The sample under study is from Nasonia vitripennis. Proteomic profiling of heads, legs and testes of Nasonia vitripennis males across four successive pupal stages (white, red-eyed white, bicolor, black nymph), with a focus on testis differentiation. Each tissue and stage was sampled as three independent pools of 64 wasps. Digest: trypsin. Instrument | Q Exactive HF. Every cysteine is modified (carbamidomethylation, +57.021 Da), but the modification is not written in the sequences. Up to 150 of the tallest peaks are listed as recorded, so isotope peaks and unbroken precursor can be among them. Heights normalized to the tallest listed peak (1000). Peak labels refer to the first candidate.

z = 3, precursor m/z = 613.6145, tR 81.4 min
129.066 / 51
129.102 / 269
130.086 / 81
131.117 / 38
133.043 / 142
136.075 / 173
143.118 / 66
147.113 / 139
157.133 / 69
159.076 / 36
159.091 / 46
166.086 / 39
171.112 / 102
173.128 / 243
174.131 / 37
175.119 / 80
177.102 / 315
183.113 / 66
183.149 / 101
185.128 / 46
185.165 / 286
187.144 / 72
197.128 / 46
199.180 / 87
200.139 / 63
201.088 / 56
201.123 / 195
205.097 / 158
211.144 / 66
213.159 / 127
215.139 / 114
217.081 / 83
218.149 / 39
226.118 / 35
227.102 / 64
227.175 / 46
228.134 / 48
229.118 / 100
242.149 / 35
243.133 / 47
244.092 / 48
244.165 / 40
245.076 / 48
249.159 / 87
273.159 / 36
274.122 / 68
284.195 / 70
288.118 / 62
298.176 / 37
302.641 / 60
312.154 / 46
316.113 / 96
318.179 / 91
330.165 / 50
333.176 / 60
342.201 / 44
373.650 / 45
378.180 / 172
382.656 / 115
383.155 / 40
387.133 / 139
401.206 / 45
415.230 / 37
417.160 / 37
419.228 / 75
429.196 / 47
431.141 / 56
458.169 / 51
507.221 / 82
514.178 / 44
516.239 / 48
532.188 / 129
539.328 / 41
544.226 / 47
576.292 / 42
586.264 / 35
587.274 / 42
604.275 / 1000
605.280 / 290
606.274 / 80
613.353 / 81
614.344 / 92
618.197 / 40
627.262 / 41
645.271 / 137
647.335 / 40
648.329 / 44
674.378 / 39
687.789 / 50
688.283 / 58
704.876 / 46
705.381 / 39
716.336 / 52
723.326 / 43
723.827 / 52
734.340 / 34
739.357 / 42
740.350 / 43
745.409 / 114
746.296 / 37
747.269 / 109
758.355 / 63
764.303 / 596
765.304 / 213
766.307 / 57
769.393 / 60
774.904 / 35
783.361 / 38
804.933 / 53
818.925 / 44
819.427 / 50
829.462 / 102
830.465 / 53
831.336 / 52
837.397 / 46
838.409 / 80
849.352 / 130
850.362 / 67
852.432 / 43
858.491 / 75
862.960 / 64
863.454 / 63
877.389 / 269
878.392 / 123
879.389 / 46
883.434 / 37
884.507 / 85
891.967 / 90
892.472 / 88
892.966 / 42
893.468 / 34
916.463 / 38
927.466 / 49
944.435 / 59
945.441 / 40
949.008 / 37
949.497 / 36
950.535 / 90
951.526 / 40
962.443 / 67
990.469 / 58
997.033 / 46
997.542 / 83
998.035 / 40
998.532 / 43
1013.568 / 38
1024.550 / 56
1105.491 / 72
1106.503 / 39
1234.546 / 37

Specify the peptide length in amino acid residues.
Number of residues: 16.

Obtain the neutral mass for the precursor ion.
With 1.00728 as the proton mass, (m/z − 1.00728) × 3 = 1837.822 Da.

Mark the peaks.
[(147.113, "y1"), (218.149, "y2"), (378.180, "y3"), (507.221, "y4"), (604.275, "y5"), (302.641, "y5(2+)"), (764.303, "y6"), (382.656, "y6(2+)"), (877.389, "y7"), (990.469, "y8"), (1105.491, "y9"), (1234.546, "y10"), (205.097, "b2"), (318.179, "b3"), (419.228, "b4"), (734.340, "b7"), (849.352, "b8"), (962.443, "b9"), (129.102, "y1-H2O"), (130.086, "y1-NH3"), (200.139, "y2-H2O"), (201.123, "y2-NH3"), (586.264, "y5-H2O"), (746.296, "y6-H2O"), (373.650, "y6-H2O(2+)"), (516.239, "b5-H2O"), (944.435, "b9-H2O"), (177.102, "a2"), (187.144, "int. IT-CO"), (197.128, "int. IT-H2O"), (199.180, "int. II-CO"), (201.088, "int. AE"), (215.139, "int. IT"), (217.081, "int. TD"), (227.102, "int. PE"), (227.175, "int. II"), (229.118, "int. DI"), (245.076, "int. ED"), (274.122, "int. IC"), (288.118, "int. TDA"), (312.154, "int. ITD-H2O"), (316.113, "int. DAE"), (330.165, "int. ITD"), (342.201, "int. DII"), (387.133, "int. CPE"), (417.160, "int. TDAE"), (429.196, "int. AEDI"), (431.141, "int. DAED"), (458.169, "int. PECA"), (133.043, "imm. C(cam)"), (383.155, "y6(2+) isotope"), (605.280, "y5 isotope"), (765.304, "y6 isotope"), (766.307, "y6 2nd isotope"), (850.362, "b8 isotope"), (878.392, "y7 isotope"), (879.389, "y7 2nd isotope"), (945.441, "b9-H2O isotope"), (1106.503, "y9 isotope")]

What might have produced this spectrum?
GFITDAEDIICPECAK - firm